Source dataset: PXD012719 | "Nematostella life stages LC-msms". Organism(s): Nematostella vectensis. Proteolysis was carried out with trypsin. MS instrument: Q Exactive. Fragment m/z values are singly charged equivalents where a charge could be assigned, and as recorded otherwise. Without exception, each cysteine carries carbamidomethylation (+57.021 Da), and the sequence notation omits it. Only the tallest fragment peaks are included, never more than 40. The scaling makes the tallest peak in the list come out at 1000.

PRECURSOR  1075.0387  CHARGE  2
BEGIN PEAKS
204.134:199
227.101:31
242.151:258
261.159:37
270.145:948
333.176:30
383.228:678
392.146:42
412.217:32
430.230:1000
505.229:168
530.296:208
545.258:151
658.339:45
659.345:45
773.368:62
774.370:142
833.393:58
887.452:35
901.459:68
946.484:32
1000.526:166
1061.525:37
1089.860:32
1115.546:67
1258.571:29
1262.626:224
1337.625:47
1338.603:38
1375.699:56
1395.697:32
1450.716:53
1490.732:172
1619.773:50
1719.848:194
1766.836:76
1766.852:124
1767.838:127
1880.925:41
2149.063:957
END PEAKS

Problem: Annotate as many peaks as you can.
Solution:
| m/z | ion |
|---|---|
| 204.134 | y2 +GK |
| 333.176 | y3 +E |
| 430.230 | y4 +P |
| 545.258 | y5 +D |
| 658.339 | y6 +I |
| 773.368 | y7 +D |
| 901.459 | y8 +K |
| 1000.526 | y9 +V |
| 1115.546 | y10 +D |
| 1262.626 | y11 +F |
| 1375.699 | y12 +I |
| 1490.732 | y13 +D |
| 1619.773 | y14 +E |
| 1766.852 | y15 +F |
| 270.145 | b3 +[Acetyl]-AGV |
| 383.228 | b4 +L |
| 530.296 | b5 +F |
| 659.345 | b6 +E |
| 774.370 | b7 +D |
| 887.452 | b8 +I |
| 1719.848 | b15 |
| 412.217 | y4-H2O |
| 242.151 | a3 |
| 2149.063 | precursor |
| 227.101 | internal PE |
| 261.159 | internal LF |
| 392.146 | internal FED |
| 505.229 | internal LFED |

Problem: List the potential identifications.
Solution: [Acetyl]-AGVLFEDIFDVKDIDPEGK (0.99)

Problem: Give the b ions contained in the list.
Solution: b3, b4, b5, b6, b7, b8 and b15.

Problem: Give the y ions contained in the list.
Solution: y2, y3, y4, y5, y6, y7, y8, y9, y10, y11, y12, y13, y14 and y15.

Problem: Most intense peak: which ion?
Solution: At m/z 430.230 the ion is y4, which denotes the last 4 residues (PEGK), charge 1+.

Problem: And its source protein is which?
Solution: DNA-directed RNA polymerases I, II, and III subunit RPABC3 (NEMVEDRAFT_v1g237030, A7S8M4), residues 2 to 20.